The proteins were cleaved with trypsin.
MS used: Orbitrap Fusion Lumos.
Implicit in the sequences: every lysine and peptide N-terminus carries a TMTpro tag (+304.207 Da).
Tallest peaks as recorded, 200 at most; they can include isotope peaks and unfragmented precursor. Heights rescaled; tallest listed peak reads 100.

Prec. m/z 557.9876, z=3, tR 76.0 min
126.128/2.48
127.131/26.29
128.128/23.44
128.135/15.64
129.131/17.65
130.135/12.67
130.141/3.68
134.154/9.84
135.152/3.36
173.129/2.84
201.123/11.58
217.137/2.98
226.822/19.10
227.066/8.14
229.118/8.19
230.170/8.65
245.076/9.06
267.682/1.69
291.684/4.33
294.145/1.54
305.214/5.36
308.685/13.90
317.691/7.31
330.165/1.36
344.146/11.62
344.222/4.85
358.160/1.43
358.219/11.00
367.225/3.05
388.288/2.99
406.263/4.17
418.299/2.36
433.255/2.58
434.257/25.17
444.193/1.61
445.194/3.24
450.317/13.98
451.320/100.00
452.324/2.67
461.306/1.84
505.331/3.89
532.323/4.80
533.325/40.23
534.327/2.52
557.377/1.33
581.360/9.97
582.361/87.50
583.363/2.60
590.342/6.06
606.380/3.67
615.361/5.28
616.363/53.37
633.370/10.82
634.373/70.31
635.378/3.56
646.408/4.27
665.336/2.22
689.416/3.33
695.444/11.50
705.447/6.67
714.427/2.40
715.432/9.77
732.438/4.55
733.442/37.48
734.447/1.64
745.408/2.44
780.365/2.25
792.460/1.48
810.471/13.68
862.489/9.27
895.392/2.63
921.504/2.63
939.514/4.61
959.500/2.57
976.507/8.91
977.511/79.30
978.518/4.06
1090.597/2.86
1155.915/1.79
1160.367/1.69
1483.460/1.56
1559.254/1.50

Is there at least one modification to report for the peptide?
Nope.

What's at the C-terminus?
That is lysine (K).

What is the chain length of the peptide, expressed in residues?
9 amino acid residues.

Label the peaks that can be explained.
126.128 [tag reporter] | 127.131 [tag reporter] | 128.128 [tag reporter] | 128.135 [tag reporter] | 129.131 [tag reporter] | 130.135 [tag reporter] | 130.141 [tag reporter] | 134.154 [tag reporter] | 135.152 [tag reporter] | 173.129 [internal VT-CO] | 201.123 [internal VT] | 227.066 [internal ED-H2O] | 229.118 [internal VE] | 245.076 [internal ED] | 291.684 [y_2++] | 305.214 [cleaved tag] | 330.165 [internal TVE] | 344.146 [internal VED] | 358.160 [internal EDL] | 406.263 [a_1+] | 434.257 [b_1+] | 445.194 [internal TVED] | 451.320 [y_1+] | 452.324 [y_1+ isotope] | 505.331 [a_2+] | 533.325 [b_2+] | 534.327 [b_2+ isotope] | 582.361 [y_2+] | 583.363 [y_2+ isotope] | 606.380 [a_3+] | 616.363 [b_3-H2O+] | 634.373 [b_3+] | 635.378 [b_3+ isotope] | 695.444 [y_3+] | 705.447 [a_4+] | 715.432 [b_4-H2O+] | 733.442 [b_4+] | 734.447 [b_4+ isotope] | 792.460 [y_4-H2O+] | 810.471 [y_4+] | 862.489 [b_5+] | 921.504 [y_5-H2O+] | 939.514 [y_5+] | 959.500 [b_6-H2O+] | 977.511 [b_6+] | 978.518 [b_6+ isotope] | 1090.597 [b_7+]

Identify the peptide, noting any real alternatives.
EVTVEDLMK (confidence 99%)

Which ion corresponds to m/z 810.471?
At m/z 810.471: y_4+, corresponding to the last 4 residues (DLMK), charge 1+.

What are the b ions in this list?
b1, b2, b3, b4, b5, b6 and b7.

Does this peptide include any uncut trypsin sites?
None were missed.